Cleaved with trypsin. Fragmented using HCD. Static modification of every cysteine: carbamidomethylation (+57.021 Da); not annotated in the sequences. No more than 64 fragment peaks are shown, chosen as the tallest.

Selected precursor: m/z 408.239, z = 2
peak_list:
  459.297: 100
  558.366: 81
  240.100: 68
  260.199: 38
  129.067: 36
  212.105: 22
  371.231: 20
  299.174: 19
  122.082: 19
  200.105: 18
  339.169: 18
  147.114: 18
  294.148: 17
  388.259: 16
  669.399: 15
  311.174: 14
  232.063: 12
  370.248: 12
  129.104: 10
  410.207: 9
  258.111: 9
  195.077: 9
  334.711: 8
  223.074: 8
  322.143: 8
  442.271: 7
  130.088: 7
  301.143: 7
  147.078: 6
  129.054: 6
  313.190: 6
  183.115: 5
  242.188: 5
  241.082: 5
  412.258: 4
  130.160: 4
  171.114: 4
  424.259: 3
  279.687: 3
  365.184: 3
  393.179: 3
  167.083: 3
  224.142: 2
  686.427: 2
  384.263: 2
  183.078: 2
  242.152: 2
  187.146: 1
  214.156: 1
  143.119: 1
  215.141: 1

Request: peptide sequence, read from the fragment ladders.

The uncharged mass of the precursor at m/z 408.239 (2+) is 814.463 Da.

y series, reading in from the C-terminus, initial value water plus a proton (19.018):
y1 147.114: +128.096 = K
y2 260.199: +113.085 = L/I
y3 388.259: +128.060 = Q
y4 459.297: +71.038 = A
y5 558.366: +99.069 = V
y6 686.427: +128.061 = Q
The whole peptide (MH+) lies 129.04 above the last y ion, matching E

Record: peptide EQVAQLK, matched; mass 814.455 Da, calculated. The mass differences alone cannot distinguish L from I.

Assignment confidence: secure
Interpreted peaks:
* 129.10 = y(1)-H2O
* 130.09 = y(1)-NH3
* 143.12 = int(VA-CO)
* 147.11 = y(1)
* 171.11 = int(VA)
* 200.11 = int(AQ)
* 214.16 = int(QL-CO)
* 240.10 = b(2)-H2O
* 241.08 = b(2)-NH3
* 242.15 = int(QL)
* 242.19 = y(2)-H2O
* 258.11 = b(2)
* 260.20 = y(2)
* 279.69 = y(5)^2+
* 299.17 = int(QVA)
* 313.19 = int(AQL)
* 339.17 = b(3)-H2O
* 370.25 = y(3)-H2O
* 371.23 = y(3)-NH3
* 388.26 = y(3)
* 410.21 = b(4)-H2O
* 412.26 = int(VAQL)
* 442.27 = y(4)-NH3
* 459.30 = y(4)
* 558.37 = y(5)
* 669.40 = y(6)-NH3
* 686.43 = y(6)